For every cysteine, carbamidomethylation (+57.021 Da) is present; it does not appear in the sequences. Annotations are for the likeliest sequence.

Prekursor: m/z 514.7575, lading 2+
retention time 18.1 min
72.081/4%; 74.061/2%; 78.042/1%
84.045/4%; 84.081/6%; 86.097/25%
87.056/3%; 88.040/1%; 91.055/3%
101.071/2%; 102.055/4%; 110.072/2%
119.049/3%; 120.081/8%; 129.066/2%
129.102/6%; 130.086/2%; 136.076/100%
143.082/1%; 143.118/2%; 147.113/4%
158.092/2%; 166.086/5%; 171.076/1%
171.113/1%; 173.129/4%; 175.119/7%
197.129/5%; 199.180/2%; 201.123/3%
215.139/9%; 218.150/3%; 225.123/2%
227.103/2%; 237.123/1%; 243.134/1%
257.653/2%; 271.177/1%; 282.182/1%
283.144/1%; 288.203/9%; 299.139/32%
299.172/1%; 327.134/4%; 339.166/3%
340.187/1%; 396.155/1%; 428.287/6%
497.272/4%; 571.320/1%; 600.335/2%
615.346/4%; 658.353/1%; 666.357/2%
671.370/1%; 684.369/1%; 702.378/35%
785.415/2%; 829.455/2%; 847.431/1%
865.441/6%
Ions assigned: 74.061 is imm(T) | 84.045 is imm(E-H2O) | 86.097 is imm(L/I) | 102.055 is imm(E) | 136.076 is imm(Y) | 158.092 is y_1-NH3 | 175.119 is y_1 | 215.139 is internal-EL-CO | 225.123 is internal-EL-H2O | 227.103 is internal-PE | 243.134 is internal-EL | 257.653 is y_4 2+ | 271.177 is y_2-NH3 | 288.203 is y_2 | 299.139 is a_2 | 299.172 is y_5-H2O 2+ | 327.134 is b_2 | 340.187 is internal-PEL | 396.155 is b_3-H2O | 497.272 is y_4-NH3 | 615.346 is y_5 | 684.369 is y_6-H2O | 702.378 is y_6 | 847.431 is y_7-H2O | 865.441 is y_7
Match: YYSTPELR (99%)
Elemental formula: C47H69N11O15
Mass error: +2.9 ppm
Explained intensity: 72%
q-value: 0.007
Protein: Phosphomannomutase/phosphoglucomutase (algC, F4LW67)
Residues: 364-371
Measured neutral mass: 1027.500 Da

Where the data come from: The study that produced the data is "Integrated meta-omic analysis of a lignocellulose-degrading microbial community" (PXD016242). Sample details: organism: SEM1b microbial consortium (Ruminiclostridium thermocellum, Coprothermobacter proteolyticus, Methanothermobacter thermautotrophicus and others); material: cells from culture; medium: spruce cellulose medium; time: 38 h. Proteolytic enzyme: trypsin. The instrument was Q Exactive, and the fragmentation method was HCD.